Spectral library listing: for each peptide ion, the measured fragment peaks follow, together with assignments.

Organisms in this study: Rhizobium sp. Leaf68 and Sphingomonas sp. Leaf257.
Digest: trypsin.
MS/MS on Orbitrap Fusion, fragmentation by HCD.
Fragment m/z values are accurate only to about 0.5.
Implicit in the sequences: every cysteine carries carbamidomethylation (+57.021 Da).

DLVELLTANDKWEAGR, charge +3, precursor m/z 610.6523
1046.5 / 17 "y9"
975.4 / 14 "y8"
911.6 / 9
861.4 / 10 "y7"
801.7 / 34 "y14++"
752.0 / 47 "y13++"
746.4 / 17 "y6"
743.6 / 29
742.8 / 11
690.4 / 9
687.5 / 56 "y12++"
683.4 / 11 "b6"
673.3 / 9
650.9 / 11
630.9 / 65 "y11++"
628.0 / 9
627.1 / 11
618.3 / 24 "y5"
574.3 / 55 "y10++"
560.3 / 14
556.8 / 8
523.8 / 19 "y9++"
488.3 / 13 "y8++"
457.2 / 16 "b4"
432.3 / 13 "y4"
356.1 / 11
355.0 / 23
342.2 / 15 "b6++"
328.2 / 10 "b3"
303.1 / 13 "y3"
246.1 / 13
243.1 / 11
229.1 / 75 "b2"
217.1 / 12
215.2 / 8 "y2-NH3"
201.2 / 100 "a2"
175.1 / 10 "y1"
173.1 / 8
129.1 / 13
120.1 / 14
Posterior probability: 99%

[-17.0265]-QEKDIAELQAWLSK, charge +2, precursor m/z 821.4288
1045.6 / 95 "y9"
975.6 / 23 "y8 isotope"
974.5 / 30 "y8"
904.4 / 23
871.5 / 24
845.5 / 48 "y7"
812.5 / 30 "prec-H2O++"
788.9 / 26
732.5 / 24 "y6"
727.5 / 22
721.3 / 21
720.3 / 28
714.4 / 22 "y6-H2O"
701.7 / 41 "y12++"
668.4 / 30 "b6"
666.1 / 23
605.1 / 23
604.3 / 40 "y5"
597.3 / 47 "b5"
570.4 / 23
569.4 / 54
555.4 / 40 "b10++"
533.3 / 30 "y4"
485.2 / 22 "b4 isotope"
484.1 / 64 "b4"
466.2 / 29 "b4-H2O"
440.3 / 25
369.3 / 25 "b3"
347.2 / 50 "y3"
343.2 / 22
314.0 / 22
234.1 / 59 "y2"
201.1 / 21
185.1 / 31
175.1 / 26
159.0 / 35 "imm. W"
157.1 / 24
147.1 / 27 "y1"
129.1 / 100 "y1-H2O"
120.0 / 55
Posterior probability: 99%

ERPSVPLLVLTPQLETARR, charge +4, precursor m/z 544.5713
953.6 / 4 "y8-NH3"
893.5 / 6 "b8 isotope"
892.6 / 15 "b8"
864.6 / 4 "a8"
804.2 / 7 "y14++"
780.5 / 13 "b7 isotope"
779.5 / 34 "b7"
755.7 / 16 "y13++"
751.4 / 8 "a7"
699.6 / 50
698.9 / 43 "y12++"
690.1 / 5 "y12-H2O++"
642.6 / 100 "y11++"
633.6 / 6 "y11-H2O++"
593.5 / 42
592.9 / 58 "y10++"
584.1 / 8 "y10-H2O++"
570.4 / 15 "b5 isotope"
569.3 / 47 "b5"
542.3 / 5
541.3 / 17 "a5"
536.5 / 48 "y9++ or y14+++"
530.3 / 5
527.6 / 5 "y9-H2O++"
514.5 / 10
496.5 / 5 "b9++"
487.0 / 5
486.0 / 52 "y8++"
477.4 / 7
470.2 / 5 "b4"
446.9 / 12 "b8++"
423.0 / 4
390.4 / 7 "b7++"
333.8 / 22 "b6++"
324.3 / 7
213.2 / 7
211.2 / 7
185.2 / 8
183.2 / 8 "b3-H2O++"
175.1 / 7 "y1"
Posterior probability: 99%

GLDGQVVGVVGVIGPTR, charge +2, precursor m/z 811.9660
1054.6 / 29 "y11 isotope"
1053.7 / 80 "y11"
981.8 / 35
963.5 / 38 "b11-H2O"
955.5 / 41 "y10 isotope"
954.6 / 100 "y10"
937.6 / 31
924.6 / 25 "b10"
900.6 / 30
887.9 / 43
824.4 / 23
805.5 / 27
803.4 / 23
799.7 / 54
798.5 / 69 "y8"
742.0 / 24
718.9 / 22
700.3 / 64
699.4 / 46 "y7"
652.2 / 24 "b7-NH3"
642.4 / 31 "y6"
624.5 / 22 "y6-H2O"
570.3 / 23 "b6"
556.2 / 22
543.4 / 37 "y5"
525.3 / 23 "y5-H2O"
482.4 / 73
471.4 / 26 "b5"
430.2 / 55 "y4"
411.5 / 27
386.0 / 23
343.2 / 23 "b4"
301.0 / 37
286.0 / 22 "b3"
273.0 / 24
175.1 / 27 "y1"
157.1 / 30 "y1-H2O"
143.1 / 25 "a2"
136.1 / 23
129.1 / 29
Posterior probability: 99%

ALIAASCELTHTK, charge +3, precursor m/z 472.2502
1046.6 / 15 "y9"
976.4 / 5 "y8 isotope"
975.5 / 19 "y8"
888.4 / 16 "y7"
728.5 / 23 "y6"
710.4 / 9
615.7 / 6 "y11++"
600.3 / 5 "y5 isotope"
599.4 / 16 "y5"
559.3 / 32 "y10++"
550.3 / 9 "y10-H2O++"
523.8 / 25 "y9++"
514.8 / 13 "y9-H2O++"
488.4 / 31 "y8++"
486.3 / 24 "y4"
479.3 / 15 "y8-H2O++"
468.3 / 6 "y4-H2O"
444.8 / 18 "y7++"
436.2 / 6
385.2 / 15 "y3"
367.2 / 8 "y3-H2O or y10-H2O+++"
298.2 / 9 "b3"
256.2 / 6
248.1 / 18 "y2"
239.1 / 7
230.1 / 6 "y2-H2O"
213.1 / 6
199.2 / 9
186.2 / 6
185.1 / 67 "b2"
175.1 / 6
171.1 / 6
159.1 / 7
158.1 / 6
157.1 / 100 "a2"
147.1 / 8 "y1"
143.1 / 13
130.1 / 7
129.1 / 13 "y1-H2O"
115.0 / 12
Posterior probability: 99%